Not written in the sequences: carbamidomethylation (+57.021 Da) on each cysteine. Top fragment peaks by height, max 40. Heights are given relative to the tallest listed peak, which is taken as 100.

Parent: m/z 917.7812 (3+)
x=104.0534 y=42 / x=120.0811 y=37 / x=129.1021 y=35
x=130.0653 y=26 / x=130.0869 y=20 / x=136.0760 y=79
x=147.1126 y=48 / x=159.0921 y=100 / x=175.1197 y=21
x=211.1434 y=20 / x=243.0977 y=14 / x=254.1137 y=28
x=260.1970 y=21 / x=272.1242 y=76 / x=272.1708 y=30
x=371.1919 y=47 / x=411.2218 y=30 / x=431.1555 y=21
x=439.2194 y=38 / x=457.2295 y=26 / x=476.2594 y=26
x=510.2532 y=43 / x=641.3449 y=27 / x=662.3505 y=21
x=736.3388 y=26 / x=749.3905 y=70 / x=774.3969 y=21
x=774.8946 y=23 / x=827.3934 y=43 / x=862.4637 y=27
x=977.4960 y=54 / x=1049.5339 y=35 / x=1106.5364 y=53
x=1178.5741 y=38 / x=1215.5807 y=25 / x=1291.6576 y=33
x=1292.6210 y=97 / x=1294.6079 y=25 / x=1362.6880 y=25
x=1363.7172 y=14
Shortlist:
#1 TSTVPLAEMLGDMIWEDLSECLIK 0.90
Modified residues: only the fixed ones; Calculated mass: 2750.3217 Da; Mass error: +0.0 ppm; Bond coverage: 9 of 23; From protein: Centromere/kinetochore protein zw10 homolog (ZW10, O43264); Taxon: Homo sapiens; Observed mass: 2750.322 Da; Residues whose order the peaks leave open: T1-D12, M13-I14, E20-L22
Matched peaks: 159.0921 imm W | 1292.6210 y10 | 272.1242 b3-H2O | 749.3905 y6 | 977.4960 y8 | 1106.5364 y9 | 147.1126 y1 | 371.1919 b4-H2O | 104.0534 imm M | 129.1021 y1-H2O | 411.2218 PLAE internal | 862.4637 y7 | 1215.5807 b12 | 431.1555 WED internal | 662.3505 y5 | 260.1970 y2 | 211.1434 PL internal | 130.0869 y1-NH3

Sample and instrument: The specimen is from Homo sapiens. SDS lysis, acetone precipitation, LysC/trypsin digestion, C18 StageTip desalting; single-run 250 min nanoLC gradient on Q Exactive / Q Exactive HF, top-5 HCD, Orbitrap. Experimental condition: material: cell line; strain: TOV112DR. The peptides result from digestion with trypsin. Fragmentation type: HCD.